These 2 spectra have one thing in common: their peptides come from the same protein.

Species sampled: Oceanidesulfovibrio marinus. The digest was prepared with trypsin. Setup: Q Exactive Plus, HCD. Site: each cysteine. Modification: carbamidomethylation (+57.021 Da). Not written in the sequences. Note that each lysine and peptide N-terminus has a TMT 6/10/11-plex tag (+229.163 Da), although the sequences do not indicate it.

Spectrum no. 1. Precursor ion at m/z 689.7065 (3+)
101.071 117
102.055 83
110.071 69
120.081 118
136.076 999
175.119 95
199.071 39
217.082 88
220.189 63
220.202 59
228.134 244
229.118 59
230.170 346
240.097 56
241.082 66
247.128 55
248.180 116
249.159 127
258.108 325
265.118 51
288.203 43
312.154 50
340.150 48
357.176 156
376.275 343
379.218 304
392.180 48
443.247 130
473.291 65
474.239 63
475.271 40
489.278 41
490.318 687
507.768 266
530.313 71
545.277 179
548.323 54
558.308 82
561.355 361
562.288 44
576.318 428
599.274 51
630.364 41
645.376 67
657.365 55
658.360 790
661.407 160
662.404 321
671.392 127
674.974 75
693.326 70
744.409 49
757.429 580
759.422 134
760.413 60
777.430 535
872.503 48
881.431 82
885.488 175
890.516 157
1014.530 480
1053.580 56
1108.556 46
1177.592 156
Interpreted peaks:
376.28: y1
490.32: y2
561.36: y3
662.40: y4
777.43: y5
890.52: y6
1053.58: y7
474.24: b2
545.28: b3
658.36: b4
757.43: b5
885.49: b6
1014.53: b7
1177.59: b8
473.29: y2-NH3
645.38: y4-NH3
759.42: y5-H2O
872.50: y6-H2O
630.36: a4
199.07: internal DT-H2O
217.08: internal DT
228.13: internal VQ
229.12: internal ID
240.10: internal QE-H2O
258.11: internal QE
357.18: internal VQE
392.18: internal YID
101.07: immonium Q
102.06: immonium E
136.08: immonium Y
230.17: intact tag
Possible identities: {"EDAIVQEYIDTANK": "very strong, 99%"}

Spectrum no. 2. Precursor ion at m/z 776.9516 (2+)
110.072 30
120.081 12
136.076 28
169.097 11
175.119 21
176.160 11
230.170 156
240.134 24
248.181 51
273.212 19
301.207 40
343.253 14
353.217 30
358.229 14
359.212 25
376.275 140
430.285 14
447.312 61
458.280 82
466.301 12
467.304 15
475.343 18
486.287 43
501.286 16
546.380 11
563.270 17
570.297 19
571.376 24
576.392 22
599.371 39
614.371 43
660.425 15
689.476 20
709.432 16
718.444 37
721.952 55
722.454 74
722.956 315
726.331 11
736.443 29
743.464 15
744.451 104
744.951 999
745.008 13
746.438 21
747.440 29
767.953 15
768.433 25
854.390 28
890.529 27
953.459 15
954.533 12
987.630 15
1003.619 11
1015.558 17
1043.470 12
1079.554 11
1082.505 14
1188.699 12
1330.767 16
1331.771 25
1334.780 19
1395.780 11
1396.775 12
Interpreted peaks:
376.28: y1
447.31: y2
546.38: y3
660.43: y4
954.53: y6
301.21: b1
358.23: b2
486.29: b3
599.37: b4
746.44: b5
430.29: y2-NH3
743.46: y5-CH4SO
890.53: y6-CH4SO
1003.62: y7-CH4SO
1188.70: y9-CH4SO
273.21: a1
571.38: a4
718.44: a5
744.95: prec-CH4SO 2+
768.43: prec-NH3 2+
120.08: immonium F
230.17: intact tag
Possible identities: {"AGQIFM[Oxidation]NVAK": "very strong, 99%"}

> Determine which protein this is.
C4-dicarboxylate ABC transporter substrate-binding protein (DQK91_02430, A0A6P1ZLW4).

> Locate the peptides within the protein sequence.
AGQIFMNVAK (45-54), EDAIVQEYIDTANK (342-355).

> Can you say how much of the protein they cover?
Covered residues: 24/362 (7%).